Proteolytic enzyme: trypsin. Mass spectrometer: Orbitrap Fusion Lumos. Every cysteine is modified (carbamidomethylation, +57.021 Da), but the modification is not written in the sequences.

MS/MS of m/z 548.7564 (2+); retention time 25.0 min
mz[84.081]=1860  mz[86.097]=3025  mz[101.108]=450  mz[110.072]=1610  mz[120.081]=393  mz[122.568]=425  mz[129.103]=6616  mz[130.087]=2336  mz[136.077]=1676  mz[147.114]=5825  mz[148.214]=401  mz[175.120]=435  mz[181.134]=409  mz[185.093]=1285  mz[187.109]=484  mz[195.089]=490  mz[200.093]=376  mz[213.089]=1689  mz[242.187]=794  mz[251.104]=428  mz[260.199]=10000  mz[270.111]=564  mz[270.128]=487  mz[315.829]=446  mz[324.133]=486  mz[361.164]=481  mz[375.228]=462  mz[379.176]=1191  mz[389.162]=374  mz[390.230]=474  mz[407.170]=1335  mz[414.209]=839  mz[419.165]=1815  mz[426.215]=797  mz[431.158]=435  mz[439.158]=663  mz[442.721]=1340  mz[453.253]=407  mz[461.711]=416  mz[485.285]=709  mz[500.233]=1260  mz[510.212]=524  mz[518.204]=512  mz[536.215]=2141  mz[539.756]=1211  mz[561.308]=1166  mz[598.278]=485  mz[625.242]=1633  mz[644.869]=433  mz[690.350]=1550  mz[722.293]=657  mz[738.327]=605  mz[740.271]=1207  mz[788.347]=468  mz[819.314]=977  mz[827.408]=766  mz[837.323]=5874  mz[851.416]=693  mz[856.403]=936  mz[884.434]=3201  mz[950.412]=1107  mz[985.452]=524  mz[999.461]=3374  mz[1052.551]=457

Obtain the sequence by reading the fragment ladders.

Precursor record: m/z 548.7564 | charge 2+ | neutral mass 1095.498 Da.

y ions in order from the C-terminus, measured from water plus a proton (19.018):
y1 147.114: +128.096 = K
y2 260.199: +113.085 = L/I
y3 375.228: +115.029 = D
y4 561.308: +186.080 = W
y5 690.350: +129.042 = E
y6 827.408: +137.058 = H
y7 884.434: +57.026 = G
y8 999.461: +115.027 = D
MH+ exceeds the last y ion by 97.04, corresponding to P

b series from the N-terminal end, starting value H+ (1.007):
b2 213.089: +212.082 = a gap consistent with D + P
b3 270.111: +57.022 = G
b4 407.170: +137.059 = H
b5 536.215: +129.045 = E
b6 722.293: +186.078 = W
b7 837.323: +115.030 = D
b8 950.412: +113.089 = L/I
Whole peptide (MH+, less water) minus the last b ion: 128.08 = K

The matched sequence, PDGHEWDLK, has a theoretical mass of 1095.499 Da. These steps cannot tell L from I.

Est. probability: 99%
Fragment matches:
| m/z | ion |
|---|---|
| 84.08 | immonium K-NH3 |
| 86.10 | immonium L/I |
| 101.11 | immonium K |
| 110.07 | immonium H |
| 129.10 | y1-H2O |
| 130.09 | y1-NH3 |
| 147.11 | y1 |
| 185.09 | a2 |
| 195.09 | GH internal |
| 213.09 | b2 |
| 242.19 | y2-H2O |
| 260.20 | y2 |
| 270.11 | b3 |
| 324.13 | GHE internal |
| 375.23 | y3 |
| 379.18 | a4 |
| 389.16 | b4-H2O |
| 407.17 | b4 |
| 414.21 | y6(2+) |
| 419.17 | b7(2+) |
| 431.16 | EWD internal |
| 439.16 | DGHE internal |
| 442.72 | y7(2+) |
| 500.23 | y8(2+) |
| 510.21 | GHEW internal |
| 518.20 | b5-H2O |
| 536.22 | b5 |
| 539.76 | precursor-H2O(2+) |
| 561.31 | y4 |
| 690.35 | y5 |
| 722.29 | b6 |
| 819.31 | b7-H2O |
| 827.41 | y6 |
| 837.32 | b7 |
| 884.43 | y7 |
| 950.41 | b8 |
| 999.46 | y8 |